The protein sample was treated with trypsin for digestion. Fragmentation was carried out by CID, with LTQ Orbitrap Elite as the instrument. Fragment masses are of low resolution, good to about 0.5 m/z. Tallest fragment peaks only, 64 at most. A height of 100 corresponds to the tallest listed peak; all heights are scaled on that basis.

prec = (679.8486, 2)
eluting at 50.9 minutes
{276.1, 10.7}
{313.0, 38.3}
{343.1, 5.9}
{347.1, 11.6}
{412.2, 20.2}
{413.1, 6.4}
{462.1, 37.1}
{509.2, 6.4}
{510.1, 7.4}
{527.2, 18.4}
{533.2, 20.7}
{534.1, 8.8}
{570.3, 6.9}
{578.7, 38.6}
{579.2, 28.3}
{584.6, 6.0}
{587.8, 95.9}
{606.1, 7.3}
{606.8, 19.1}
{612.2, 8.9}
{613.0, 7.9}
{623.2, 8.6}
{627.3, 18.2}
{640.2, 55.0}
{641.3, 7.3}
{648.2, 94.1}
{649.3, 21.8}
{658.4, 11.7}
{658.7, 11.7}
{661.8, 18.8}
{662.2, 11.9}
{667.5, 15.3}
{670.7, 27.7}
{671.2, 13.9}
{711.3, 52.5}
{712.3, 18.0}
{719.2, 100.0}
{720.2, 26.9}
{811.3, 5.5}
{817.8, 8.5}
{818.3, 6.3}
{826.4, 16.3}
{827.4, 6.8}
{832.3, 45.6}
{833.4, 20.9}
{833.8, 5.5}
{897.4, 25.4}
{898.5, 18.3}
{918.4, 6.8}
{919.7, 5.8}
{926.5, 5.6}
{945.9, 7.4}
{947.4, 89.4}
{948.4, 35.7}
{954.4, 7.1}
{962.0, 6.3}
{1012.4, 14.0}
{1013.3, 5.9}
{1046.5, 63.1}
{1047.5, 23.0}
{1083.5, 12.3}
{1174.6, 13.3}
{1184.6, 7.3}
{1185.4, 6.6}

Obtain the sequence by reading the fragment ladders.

Given a precursor m/z of 679.8486 and a charge of 2+, the neutral mass equals 1357.683 Da.

y ions read from the C-terminal end; the starting point is water plus a proton (19.018):
y2 276.1: +257.1 = a gap, perhaps A + W, or C(+57.02) + P, or E + K/Q, or R + T
y3 347.1: +71.0 = A
y4 462.1: +115.0 = D
y5 533.2: +71.1 = A
y6 648.2: +115.0 = D
y7 719.2: +71.0 = A
y8 832.3: +113.1 = L/I
y9 947.4: +115.1 = D
y10 1046.5: +99.1 = V
y11 1174.6: +128.1 = K/Q
MH+ - last y ion: 184.1 = a gap, perhaps A + L/I, or P + S

Here is the b series, read from the N-terminus and starting from a proton (1.007):
b ion 313.0: +312.0 = perhaps R + R
b ion 412.2: +99.2 = V
b ion 527.2: +115.0 = D
b ion 640.2: +113.0 = L/I
b ion 711.3: +71.1 = A
b ion 826.4: +115.1 = D
b ion 897.4: +71.0 = A
b ion 1012.4: +115.0 = D
b ion 1083.5: +71.1 = A
b ion 1184.6: +101.1 = T
End of the b ladder to MH+ - H2O: 156.1 = R

Result: (184.1 Da)(K/Q)VDLADADATR, incomplete where a mass is shown. Leu and Ile weigh the same, so both are written L.

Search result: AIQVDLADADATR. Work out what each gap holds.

Gap 184.1 -> AI (184.121)
Peptide mass: 1357.684 Da (calculated).

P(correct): 99%
Peak labels:
276.1: y2
347.1: y3
462.1: y4
533.2: y5
648.2: y6
719.2: y7
832.3: y8
947.4: y9
1046.5: y10
1174.6: y11
587.8: y11++
313.0: b3
412.2: b4
527.2: b5
640.2: b6
711.3: b7
826.4: b8
897.4: b9
1012.4: b10
1083.5: b11
1184.6: b12
509.2: b5-H2O
510.1: b5-NH3
623.2: b6-NH3
670.7: parent-H2O++
413.1: b4 isotope
534.1: y5 isotope
641.3: b6 isotope
649.3: y6 isotope
712.3: b7 isotope
720.2: y7 isotope
827.4: b8 isotope
833.4: y8 isotope
898.5: b9 isotope
948.4: y9 isotope
1013.3: b10 isotope
1047.5: y10 isotope
1185.4: b12 isotope